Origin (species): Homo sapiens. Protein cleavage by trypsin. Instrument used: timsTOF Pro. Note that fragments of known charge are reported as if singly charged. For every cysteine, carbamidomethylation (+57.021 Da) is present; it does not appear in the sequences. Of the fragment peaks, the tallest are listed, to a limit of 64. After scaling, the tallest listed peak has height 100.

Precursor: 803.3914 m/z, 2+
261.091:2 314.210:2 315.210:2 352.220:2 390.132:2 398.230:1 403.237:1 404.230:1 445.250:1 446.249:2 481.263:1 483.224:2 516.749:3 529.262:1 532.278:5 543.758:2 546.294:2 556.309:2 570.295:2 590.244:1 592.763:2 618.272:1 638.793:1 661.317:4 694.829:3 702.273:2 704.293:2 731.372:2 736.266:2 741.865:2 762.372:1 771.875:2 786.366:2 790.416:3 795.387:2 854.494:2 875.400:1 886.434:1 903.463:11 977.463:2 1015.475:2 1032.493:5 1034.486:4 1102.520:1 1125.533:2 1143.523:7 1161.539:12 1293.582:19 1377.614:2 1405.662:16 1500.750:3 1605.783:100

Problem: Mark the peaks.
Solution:
prec: 1605.783
y11: 1405.662
y9: 1161.539
y7: 903.463
y9-H2O: 1143.523
y8: 1032.493
y4: 532.278
y5: 661.317
y12-H2O: 1500.750
y11-NH3 2+: 694.829
y8 2+: 516.749
y8-NH3: 1015.475
int(MEE): 390.132
b3: 314.210
y7-NH3: 886.434
y3: 403.237
b4: 445.250

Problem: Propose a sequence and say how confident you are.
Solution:
#1 SLIMEENKEEVER (secure, 99%)

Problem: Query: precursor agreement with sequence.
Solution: Referenced to the computed m/z of 803.3931, the error is -2.1 ppm.

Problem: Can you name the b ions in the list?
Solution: b3 and b4.

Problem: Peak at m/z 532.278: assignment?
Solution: The peak at m/z 532.278 is the ion y4, which here means the last 4 residues (EVER), charge 1+.